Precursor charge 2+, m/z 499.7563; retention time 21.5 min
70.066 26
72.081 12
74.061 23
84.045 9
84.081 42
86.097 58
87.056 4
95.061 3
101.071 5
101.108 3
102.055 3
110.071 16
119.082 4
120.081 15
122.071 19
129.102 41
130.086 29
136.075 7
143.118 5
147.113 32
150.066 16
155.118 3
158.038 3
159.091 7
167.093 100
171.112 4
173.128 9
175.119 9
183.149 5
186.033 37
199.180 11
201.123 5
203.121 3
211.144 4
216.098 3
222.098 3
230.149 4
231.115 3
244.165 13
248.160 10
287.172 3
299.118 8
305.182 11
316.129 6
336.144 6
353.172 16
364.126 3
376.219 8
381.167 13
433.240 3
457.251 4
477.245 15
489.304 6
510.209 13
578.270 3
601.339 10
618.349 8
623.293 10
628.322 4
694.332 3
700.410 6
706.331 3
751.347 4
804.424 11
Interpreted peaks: {"immonium T": 74.06, "immonium E-H2O": 84.05, "immonium K-NH3": 84.08, "immonium L/I": 86.10, "immonium K": 101.11, "immonium E": 102.06, "immonium H": 110.07, "y1-H2O": 129.10, "y1-NH3": 130.09, "y1": 147.11, "immonium W": 159.09, "a1": 167.09, "y2-H2O": 230.15, "y2": 248.16, "y3-H2O": 287.17, "y3": 305.18, "internal-WE": 316.13, "a2": 353.17, "y4": 376.22, "b2": 381.17, "y5": 489.30, "b3": 510.21, "y6": 618.35, "b4": 623.29, "b5": 694.33, "b6": 751.35, "y7": 804.42}
Match: [Carbamidomethyl]-HWELAGTK (prob. 65%); else H[Carbamidomethyl]WELAGTK (prob. 25%)
Species: Homo sapiens
Measured neutral mass: 997.498 Da

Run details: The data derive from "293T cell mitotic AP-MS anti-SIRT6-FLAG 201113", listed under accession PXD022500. The specimen is from Homo sapiens. Experimental condition: strain: HEK293T; material: cells; treatment: paclitaxel (mitotic arrest); time: mitosis; medium: DMEM with 10% fetal bovine serum; extract: anti-FLAG immunoprecipitation, in-gel digest. Cleaved with trypsin. Fragmentation: HCD; instrument: Q Exactive HF.